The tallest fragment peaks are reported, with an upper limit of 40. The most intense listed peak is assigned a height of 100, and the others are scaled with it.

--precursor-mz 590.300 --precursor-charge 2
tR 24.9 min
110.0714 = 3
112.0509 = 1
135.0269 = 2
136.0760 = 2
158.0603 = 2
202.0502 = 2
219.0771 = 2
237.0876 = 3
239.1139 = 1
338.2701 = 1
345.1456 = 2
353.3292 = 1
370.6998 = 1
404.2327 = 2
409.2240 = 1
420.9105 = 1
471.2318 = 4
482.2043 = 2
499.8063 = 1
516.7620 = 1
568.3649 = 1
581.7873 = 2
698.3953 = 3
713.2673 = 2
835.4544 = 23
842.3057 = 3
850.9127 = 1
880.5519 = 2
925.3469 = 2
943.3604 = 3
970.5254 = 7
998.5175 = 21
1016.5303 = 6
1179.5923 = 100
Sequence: RAQDKVHYY
Conf.: 99%
Runners-up: none
Modified residues: none
Molecular formula: C53H78N16O15
Cleavages seen: 4 of 8
Organism: Homo sapiens
Peak annotations: 345.1456 y2, 482.2043 y3, 471.2318 b4, 698.3953 b6, 835.4544 b7, 998.5175 b8, 409.2240 b7-H2O++, 970.5254 a8, 581.7873 p-NH3++, 1179.5923 p, 110.0714 immonium H, 136.0760 immonium Y

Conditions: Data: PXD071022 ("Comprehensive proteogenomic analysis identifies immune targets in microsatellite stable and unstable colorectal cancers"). The origin of the sample is Homo sapiens. These are peptides measured without any protease digest. MS used: Orbitrap Ascend.